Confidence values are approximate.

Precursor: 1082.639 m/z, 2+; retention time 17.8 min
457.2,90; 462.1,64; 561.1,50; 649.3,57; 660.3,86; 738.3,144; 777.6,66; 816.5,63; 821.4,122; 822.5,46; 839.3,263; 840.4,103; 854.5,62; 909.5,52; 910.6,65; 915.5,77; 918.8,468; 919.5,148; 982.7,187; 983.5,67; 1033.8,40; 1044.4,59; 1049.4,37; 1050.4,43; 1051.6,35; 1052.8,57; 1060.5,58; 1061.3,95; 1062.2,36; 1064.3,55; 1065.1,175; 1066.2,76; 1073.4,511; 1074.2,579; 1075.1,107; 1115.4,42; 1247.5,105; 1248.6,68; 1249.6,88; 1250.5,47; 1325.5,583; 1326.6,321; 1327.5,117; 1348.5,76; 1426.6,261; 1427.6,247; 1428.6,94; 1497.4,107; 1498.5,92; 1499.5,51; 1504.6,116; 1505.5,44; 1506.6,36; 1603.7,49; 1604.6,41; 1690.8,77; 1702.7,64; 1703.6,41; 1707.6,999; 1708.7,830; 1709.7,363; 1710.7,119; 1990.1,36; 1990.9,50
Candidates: {"VTKKPLATPLAEVGVVVGTER": "99%"}
Formula: C97H170N26O29; Monoisotopic mass: 2163.2627 Da; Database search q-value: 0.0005; Measured neutral mass: 2163.263 Da; Order taken from the database: V1-T2, P5-L6, P9-L10, G14-V15, G18-E20
Fragment assignments:
b4	457.2
y4	462.1
y5	561.1
b6-H2O	649.3
y6	660.3
b7	738.3
y8	816.5
b8-H2O	821.4
b8	839.3
b8 M+1	840.4
y17++	854.5
y18-H2O++	909.5
y9	915.5
y18++	918.8
y19++	982.7
y10	1044.4
b10	1049.4
prec-H2O++	1073.4
y11	1115.4
b12	1249.6
b12 M+1	1250.5
y13	1325.5
y13 M+1	1326.6
b13	1348.5
y14	1426.6
y14 M+1	1427.6
y15	1497.4
y15 M+1	1498.5
b15	1504.6
b15 M+1	1505.5
b16	1603.7
b16 M+1	1604.6
y17-NH3	1690.8
b17	1702.7
b17 M+1	1703.6
y17	1707.6
y17 M+1	1708.7
b20	1990.1

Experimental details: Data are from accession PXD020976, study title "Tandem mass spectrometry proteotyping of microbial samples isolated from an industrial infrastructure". For digestion, trypsin was used. Acquisition was done on LTQ Orbitrap. Fragment tolerance: 0.5 m/z.